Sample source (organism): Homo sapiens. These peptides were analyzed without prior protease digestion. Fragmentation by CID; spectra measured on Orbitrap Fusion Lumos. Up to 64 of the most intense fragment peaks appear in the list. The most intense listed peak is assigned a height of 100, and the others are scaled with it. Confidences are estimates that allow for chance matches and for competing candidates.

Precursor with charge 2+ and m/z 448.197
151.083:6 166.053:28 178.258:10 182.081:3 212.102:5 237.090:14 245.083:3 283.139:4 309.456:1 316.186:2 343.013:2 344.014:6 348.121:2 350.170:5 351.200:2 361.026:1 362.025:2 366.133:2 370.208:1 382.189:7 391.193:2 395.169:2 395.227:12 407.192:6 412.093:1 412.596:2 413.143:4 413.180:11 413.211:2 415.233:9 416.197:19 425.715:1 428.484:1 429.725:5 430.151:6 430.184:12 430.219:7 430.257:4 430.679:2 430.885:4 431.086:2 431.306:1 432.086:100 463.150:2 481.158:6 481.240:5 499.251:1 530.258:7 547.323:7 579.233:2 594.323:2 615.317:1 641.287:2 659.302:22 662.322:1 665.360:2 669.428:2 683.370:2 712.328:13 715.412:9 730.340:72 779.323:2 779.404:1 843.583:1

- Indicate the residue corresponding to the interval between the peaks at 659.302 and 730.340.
  Taking the difference yields 71.038, in agreement with alanine (A), residue mass 71.037.

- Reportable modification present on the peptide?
  Yes, namely oxidation on M8.

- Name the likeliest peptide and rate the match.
  FPGIDEAM(+15.99)
Assignment confidence: confident, 99%

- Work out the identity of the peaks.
  y1	166.05
y2	237.09
y3-H2O	348.12
y3	366.13
b4	415.23
precursor-CH4SO++	416.20
y4-H2O	463.15
y4	481.16
b5	530.26
b6-H2O	641.29
b6	659.30
b7-H2O	712.33
b7	730.34

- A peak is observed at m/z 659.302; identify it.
  Ion b6 is the peak at m/z 659.302: the first 6 residues (FPGIDE), charge 1+.

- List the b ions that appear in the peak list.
  b4, b5, b6 and b7.

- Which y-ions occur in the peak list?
  y1, y2, y3 and y4.

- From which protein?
  ATPase GET3 (GET3, O43681), residues 139 to 146.